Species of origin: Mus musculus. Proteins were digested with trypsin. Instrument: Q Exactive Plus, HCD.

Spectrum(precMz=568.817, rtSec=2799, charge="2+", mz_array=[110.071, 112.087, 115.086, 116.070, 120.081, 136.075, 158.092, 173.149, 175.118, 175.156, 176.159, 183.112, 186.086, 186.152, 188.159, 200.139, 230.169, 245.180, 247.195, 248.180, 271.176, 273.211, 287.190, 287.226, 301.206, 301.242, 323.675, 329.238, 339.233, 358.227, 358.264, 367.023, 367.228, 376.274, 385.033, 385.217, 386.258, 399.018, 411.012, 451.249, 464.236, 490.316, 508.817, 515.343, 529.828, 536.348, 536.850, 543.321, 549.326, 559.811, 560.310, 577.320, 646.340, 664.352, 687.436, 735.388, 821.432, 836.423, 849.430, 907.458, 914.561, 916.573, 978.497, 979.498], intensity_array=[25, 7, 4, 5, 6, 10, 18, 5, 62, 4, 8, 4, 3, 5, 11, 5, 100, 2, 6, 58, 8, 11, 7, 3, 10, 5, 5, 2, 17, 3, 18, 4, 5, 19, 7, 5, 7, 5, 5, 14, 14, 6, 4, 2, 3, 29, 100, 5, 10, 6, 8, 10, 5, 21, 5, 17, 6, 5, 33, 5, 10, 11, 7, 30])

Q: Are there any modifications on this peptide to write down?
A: Yes, it is modified: a TMT 6/10/11-plex tag on the N-terminus and dioxidation on M2.

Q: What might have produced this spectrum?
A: [TMT6plex]-AM[Dioxidation]LSANIR (fairly confident, 90%)

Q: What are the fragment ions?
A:
| m/z | ion |
|---|---|
| 175.118 | y1 |
| 560.310 | y5 |
| 836.423 | y7 |
| 301.206 | b1 |
| 464.236 | b2 |
| 577.320 | b3 |
| 664.352 | b4 |
| 735.388 | b5 |
| 849.430 | b6 |
| 158.092 | y1-NH3 |
| 271.176 | y2-NH3 |
| 385.217 | y3-NH3 |
| 646.340 | b4-H2O |
| 273.211 | a1 |
| 549.326 | a3 |
| 821.432 | a6 |
| 559.811 | parent-H2O++ |
| 112.087 | R-NH3 immonium |
| 230.169 | tag ion |

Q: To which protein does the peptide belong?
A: Clathrin heavy chain 1 (Cltc, Q68FD5), residues 669 to 676; the same sequence is also encoded elsewhere (other genes: 1).